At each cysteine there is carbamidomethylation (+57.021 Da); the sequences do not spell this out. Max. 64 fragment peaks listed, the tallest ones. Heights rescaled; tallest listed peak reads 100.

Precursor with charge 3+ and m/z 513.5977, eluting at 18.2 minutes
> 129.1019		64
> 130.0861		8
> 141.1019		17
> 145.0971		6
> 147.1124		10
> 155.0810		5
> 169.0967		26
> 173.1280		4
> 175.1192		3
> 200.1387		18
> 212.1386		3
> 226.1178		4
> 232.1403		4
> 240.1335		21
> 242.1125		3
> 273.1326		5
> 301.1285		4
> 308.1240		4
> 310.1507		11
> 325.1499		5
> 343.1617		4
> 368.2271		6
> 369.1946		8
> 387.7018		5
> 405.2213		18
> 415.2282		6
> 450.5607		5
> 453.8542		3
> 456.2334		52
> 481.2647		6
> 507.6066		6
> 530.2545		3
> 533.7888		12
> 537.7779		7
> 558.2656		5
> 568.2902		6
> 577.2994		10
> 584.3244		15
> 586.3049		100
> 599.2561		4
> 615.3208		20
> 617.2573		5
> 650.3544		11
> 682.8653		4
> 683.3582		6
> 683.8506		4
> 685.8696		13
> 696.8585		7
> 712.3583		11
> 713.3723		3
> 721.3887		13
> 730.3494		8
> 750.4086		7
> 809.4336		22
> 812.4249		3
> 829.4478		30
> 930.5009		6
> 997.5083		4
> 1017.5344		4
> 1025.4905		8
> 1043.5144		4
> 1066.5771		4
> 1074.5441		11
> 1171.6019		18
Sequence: TAHYGSLPQKSHGR - 99%
Molecular formula: C66H103N23O20; Intensity explained: 28%; Organism: Homo sapiens; Neutral mass: 1537.771 Da
Fragment matches: 145.0971 [a2], 155.0810 [b2-H2O], 175.1192 [y1], 232.1403 [y2], 308.1240 [internal-YGS], 310.1507 [b3], 369.1946 [y3], 405.2213 [y7++], 456.2334 [y4], 533.7888 [y10++], 584.3244 [y5], 599.2561 [b6-H2O], 615.3208 [y11++], 617.2573 [b6], 683.8506 [y12++], 730.3494 [b7], 809.4336 [y7], 1066.5771 [y10]

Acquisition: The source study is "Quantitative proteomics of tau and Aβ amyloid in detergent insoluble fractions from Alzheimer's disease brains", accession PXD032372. Organism of origin: Homo sapiens. The sample: material: frontal cortex; clinical group: Alzheimer's disease. Proteins were cut into peptides with trypsin. MS instrument: Orbitrap Eclipse | fragmentation: HCD.